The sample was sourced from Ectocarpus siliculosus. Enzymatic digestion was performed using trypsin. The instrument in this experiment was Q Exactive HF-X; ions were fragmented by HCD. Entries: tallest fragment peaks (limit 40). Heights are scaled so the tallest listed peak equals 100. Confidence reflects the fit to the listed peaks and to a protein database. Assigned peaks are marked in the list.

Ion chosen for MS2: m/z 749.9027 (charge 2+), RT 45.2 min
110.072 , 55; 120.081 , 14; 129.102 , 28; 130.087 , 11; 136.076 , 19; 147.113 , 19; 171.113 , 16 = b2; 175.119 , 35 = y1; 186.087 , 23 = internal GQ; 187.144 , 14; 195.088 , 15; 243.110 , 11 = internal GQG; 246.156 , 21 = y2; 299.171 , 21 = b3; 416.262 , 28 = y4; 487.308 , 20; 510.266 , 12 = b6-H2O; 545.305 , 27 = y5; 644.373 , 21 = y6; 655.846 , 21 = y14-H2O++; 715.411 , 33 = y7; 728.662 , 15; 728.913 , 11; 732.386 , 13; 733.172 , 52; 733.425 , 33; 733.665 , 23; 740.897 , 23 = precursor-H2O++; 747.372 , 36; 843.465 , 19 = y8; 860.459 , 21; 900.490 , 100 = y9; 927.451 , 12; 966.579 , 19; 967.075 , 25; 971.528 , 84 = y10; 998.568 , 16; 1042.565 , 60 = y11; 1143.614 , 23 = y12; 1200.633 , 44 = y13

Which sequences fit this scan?
#1 IGQGTAAGQAVEGIAR | 0.99

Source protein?
ATP synthase F0 sector subunit C (atpH, D1J793), residues 26 to 41.